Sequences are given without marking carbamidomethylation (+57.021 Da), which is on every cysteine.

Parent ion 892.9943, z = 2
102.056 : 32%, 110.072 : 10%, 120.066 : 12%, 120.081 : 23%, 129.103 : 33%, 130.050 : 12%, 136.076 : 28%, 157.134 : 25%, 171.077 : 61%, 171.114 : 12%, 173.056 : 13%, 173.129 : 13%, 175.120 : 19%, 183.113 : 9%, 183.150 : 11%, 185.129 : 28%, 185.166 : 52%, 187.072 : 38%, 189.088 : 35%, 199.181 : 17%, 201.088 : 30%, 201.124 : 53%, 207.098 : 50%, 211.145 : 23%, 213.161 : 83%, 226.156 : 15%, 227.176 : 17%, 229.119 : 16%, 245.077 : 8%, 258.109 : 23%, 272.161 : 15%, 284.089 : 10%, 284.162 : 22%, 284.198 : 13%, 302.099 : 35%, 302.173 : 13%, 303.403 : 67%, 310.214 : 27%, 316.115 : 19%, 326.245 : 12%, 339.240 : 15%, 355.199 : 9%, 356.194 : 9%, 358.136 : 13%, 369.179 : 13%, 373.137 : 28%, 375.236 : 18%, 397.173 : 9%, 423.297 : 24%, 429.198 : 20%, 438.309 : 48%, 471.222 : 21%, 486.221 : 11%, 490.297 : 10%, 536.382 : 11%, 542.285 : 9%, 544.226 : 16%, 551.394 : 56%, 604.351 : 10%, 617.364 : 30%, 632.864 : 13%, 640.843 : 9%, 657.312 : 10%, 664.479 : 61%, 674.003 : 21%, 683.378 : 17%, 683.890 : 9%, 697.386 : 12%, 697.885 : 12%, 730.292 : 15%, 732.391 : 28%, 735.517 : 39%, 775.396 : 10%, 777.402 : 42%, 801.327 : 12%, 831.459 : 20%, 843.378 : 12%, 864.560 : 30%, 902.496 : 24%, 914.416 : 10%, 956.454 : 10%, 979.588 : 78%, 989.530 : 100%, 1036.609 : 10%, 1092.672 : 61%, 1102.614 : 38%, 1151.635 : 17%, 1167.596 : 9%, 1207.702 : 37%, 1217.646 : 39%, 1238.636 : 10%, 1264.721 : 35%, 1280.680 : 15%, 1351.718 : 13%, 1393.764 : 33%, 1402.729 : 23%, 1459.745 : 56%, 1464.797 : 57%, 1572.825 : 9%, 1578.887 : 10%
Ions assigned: 175.120 = y1 +R; 375.236 = y3 +SL; 617.364 = y5 +LE; 732.391 = y6 +D; 831.459 = y7 +V; 902.496 = y8 +A; 989.530 = y9 +S; 1102.614 = y10 +I; 1217.646 = y11 +D; 1402.729 = y13 +GQ; 1459.745 = y14 +G; 1572.825 = y15 +I; 213.161 = b2 +VL; 326.245 = b3 +I; 683.378 = b7; 185.166 = a2; 272.161 = int ISA; 284.198 = int LIG; 356.194 = int IGGQ; 358.136 = int GGQD; 102.056 = imm. E
Match: VLIGGQDISAVDLESLR
ID confidence: very strong, 99%
Competing matches: nothing close
Mods: none | Theoretical neutral mass: 1783.9680 Da | Mass error: +3.4 ppm | Intensity explained: 26% | Backbone bonds with an ion: 12 of 16 | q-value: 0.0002 | Measured neutral mass: 1783.974 Da | Order taken from the database: V1-L2, G5-Q6, L13-E14, S15-L16

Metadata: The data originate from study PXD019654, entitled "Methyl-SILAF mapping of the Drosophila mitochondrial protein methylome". The sample was sourced from Drosophila melanogaster. Enzymatic digestion was performed using trypsin. Fragmentation = HCD.